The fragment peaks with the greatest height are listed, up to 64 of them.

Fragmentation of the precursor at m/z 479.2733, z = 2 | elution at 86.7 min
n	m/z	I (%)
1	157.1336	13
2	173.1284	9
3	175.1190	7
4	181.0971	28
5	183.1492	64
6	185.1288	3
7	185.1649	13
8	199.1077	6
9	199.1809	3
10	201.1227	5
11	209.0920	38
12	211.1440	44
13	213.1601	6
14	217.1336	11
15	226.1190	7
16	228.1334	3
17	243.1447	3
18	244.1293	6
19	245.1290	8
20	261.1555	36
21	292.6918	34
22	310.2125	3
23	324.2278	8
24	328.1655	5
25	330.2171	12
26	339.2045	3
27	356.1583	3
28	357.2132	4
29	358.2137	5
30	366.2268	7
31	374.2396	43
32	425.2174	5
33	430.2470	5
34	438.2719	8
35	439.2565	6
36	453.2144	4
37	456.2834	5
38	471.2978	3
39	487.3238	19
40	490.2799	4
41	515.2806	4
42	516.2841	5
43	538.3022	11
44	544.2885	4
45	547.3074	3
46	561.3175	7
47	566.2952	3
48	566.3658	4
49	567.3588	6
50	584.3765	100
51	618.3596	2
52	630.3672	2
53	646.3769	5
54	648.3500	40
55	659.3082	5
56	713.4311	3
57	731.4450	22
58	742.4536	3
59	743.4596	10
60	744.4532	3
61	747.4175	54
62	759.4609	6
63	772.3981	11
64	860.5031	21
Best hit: EPFPILNK [very high]
Modifications: none; Formula: C46H72N10O12; Intensity explained: 42%; Bonds covered: 5 of 7; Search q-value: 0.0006; Source protein: Heterodisulfide reductase subunit B (aq_392, O66713); Location: 16-23; Protein's organism: Aquifex aeolicus
Marked peaks:
a2	199.1077
b2-H2O	209.0920
y2-H2O	243.1447
y2-NH3	244.1293
y2	261.1555
y5²⁺	292.6918
internal PIL	324.2278
b3-H2O	356.1583
y3-NH3	357.2132
internal FPI	358.2137
y6²⁺	366.2268
y3	374.2396
internal PILN	438.2719
b4-H2O	453.2144
internal FPIL	471.2978
y4	487.3238
b5-H2O	566.2952
y5	584.3765
y6	731.4450

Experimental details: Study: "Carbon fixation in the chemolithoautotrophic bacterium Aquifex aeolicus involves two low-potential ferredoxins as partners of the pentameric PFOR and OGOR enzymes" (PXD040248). Species of origin: Aquifex aeolicus. Sample conditions: strain: VF5; material: cells; medium: SME mineral medium with thiosulfate under H2/CO2; time: late exponential phase; extract: total protein extract (5% SDS), S-Trap digestion. enzyme=trypsin. MS/MS on Q Exactive, fragmentation by HCD.